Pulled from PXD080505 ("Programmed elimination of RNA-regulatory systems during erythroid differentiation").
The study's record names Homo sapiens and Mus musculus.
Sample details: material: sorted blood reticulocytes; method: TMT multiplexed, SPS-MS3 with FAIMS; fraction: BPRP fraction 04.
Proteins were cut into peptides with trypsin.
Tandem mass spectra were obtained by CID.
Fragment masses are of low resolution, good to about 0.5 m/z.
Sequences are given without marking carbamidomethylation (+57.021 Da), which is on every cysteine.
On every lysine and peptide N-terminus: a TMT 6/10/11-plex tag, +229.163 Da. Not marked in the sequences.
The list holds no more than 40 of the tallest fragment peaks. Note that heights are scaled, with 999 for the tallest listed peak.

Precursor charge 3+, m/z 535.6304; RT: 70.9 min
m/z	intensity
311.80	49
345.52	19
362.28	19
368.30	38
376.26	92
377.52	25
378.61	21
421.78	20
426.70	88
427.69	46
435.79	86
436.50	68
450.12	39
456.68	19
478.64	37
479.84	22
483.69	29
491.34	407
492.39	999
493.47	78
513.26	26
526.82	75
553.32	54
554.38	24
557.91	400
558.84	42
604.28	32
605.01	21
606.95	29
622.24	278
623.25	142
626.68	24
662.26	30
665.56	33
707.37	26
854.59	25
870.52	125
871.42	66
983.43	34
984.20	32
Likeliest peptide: FSAATYLMDK
Assignment confidence: 99%
Other contenders: n/a
Mods: only the fixed ones
Molecular formula: C68[13C]8H119N13[15N]2O20S
Mass error: +0.5 ppm
Intensity explained: 77%
Bond coverage: 5 of 9
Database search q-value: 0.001
Peak identities:
- 311.80: y3²⁺
- 368.30: y4²⁺
- 376.26: y1
- 426.70: b6-H2O²⁺
- 435.79: b6²⁺
- 491.34: y2
- 492.39: b7²⁺
- 557.91: b8²⁺
- 604.28: y3-H2O
- 622.24: y3
- 623.25: y3+i
- 707.37: b5
- 870.52: b6
- 871.42: b6+i
- 983.43: b7